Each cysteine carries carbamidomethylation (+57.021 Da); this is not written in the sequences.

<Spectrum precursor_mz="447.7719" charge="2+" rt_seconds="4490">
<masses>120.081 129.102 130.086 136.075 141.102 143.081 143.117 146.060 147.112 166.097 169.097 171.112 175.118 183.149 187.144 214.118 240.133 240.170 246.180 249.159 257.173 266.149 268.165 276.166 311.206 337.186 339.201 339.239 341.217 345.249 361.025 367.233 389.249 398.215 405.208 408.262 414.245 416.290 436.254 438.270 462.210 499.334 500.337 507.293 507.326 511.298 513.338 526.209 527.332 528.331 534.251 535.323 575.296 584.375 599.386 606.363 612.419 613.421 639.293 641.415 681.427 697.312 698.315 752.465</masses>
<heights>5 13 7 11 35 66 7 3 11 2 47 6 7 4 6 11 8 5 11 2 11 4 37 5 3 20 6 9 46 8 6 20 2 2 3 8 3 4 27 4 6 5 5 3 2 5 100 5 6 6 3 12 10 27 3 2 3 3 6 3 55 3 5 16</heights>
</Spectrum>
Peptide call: (+43.01)-VAPAPAVVK
P(correct): 0.99
PTMs: carbamylation on the N-terminus | Molecular formula: C41H71N11O11 | Monoisotopic mass: 893.5335 Da | Source protein: Large ribosomal subunit protein eL8 (RPL7A, P62424) | Protein positions: 12-20 | Taxon: Homo sapiens | Precursor neutral mass: 893.529 Da | Residues whose order the peaks leave open: none
Annotation:
147.112: y1+
246.180: y2+
345.249: y3+
416.290: y4+
513.338: y5+
257.173: y5++
584.375: y6+
681.427: y7+
341.217: y7++
752.465: y8+
143.081: b1+
214.118: b2+
129.102: y1-H2O+
130.086: y1-NH3+
141.102: internal AP-CO
143.117: internal AV-CO
169.097: internal AP
171.112: internal AV
240.133: internal APA
266.149: internal PAP
268.165: internal PAV
337.186: internal APAP
339.201: internal APAV
367.233: internal PAVV
436.254: internal PAPAV
535.323: internal PAPAVV

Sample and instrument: Sampled organism(s): Homo sapiens. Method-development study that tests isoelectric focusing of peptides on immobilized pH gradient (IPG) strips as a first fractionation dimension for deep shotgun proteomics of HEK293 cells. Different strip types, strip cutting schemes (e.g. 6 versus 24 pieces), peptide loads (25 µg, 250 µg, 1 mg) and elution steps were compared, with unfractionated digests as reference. Experimental condition: run type: fraction series; strain: HEK293; material: cells; dose: 250 µg peptide; fraction: 05. The proteins were cleaved with trypsin. Fragmented by HCD.